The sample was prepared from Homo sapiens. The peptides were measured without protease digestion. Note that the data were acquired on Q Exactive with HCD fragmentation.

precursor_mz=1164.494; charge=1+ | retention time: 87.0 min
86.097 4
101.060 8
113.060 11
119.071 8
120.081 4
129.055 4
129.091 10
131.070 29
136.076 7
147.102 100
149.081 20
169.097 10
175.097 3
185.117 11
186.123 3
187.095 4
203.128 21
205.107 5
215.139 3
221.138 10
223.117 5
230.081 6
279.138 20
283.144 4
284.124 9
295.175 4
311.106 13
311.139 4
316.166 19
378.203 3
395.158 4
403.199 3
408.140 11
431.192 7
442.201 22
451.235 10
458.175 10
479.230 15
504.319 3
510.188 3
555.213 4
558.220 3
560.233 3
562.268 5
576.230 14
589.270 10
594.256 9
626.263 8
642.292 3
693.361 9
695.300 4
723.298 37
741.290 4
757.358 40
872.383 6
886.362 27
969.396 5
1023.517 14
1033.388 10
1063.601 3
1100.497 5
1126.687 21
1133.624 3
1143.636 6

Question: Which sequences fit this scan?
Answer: {"YEDPAFYM[Oxidation]L": "99%"}

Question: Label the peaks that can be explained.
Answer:
imm(L/I)	86.10
imm(F)	120.08
imm(Y)	136.08
y2-CH4SO	215.14
y2	279.14
int(DPA)	284.12
int(PAF)	316.17
y3-CH4SO	378.20
b3	408.14
int(DPAF)	431.19
y3	442.20
int(FYM[Oxidation])	458.18
int(PAFY)	479.23
b5-H2O	558.22
b5	576.23
y4	589.27
int(PAFYM[Oxidation])	626.26
y6-CH4SO	693.36
a6	695.30
b6	723.30
y6	757.36
y7	872.38
b7	886.36
b8-CH4SO	969.40
b8	1033.39
p-CH4SO	1100.50

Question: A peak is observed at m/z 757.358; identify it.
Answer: m/z 757.358 is labelled y6, which refers to the last 6 residues (PAFYML), charge 1+.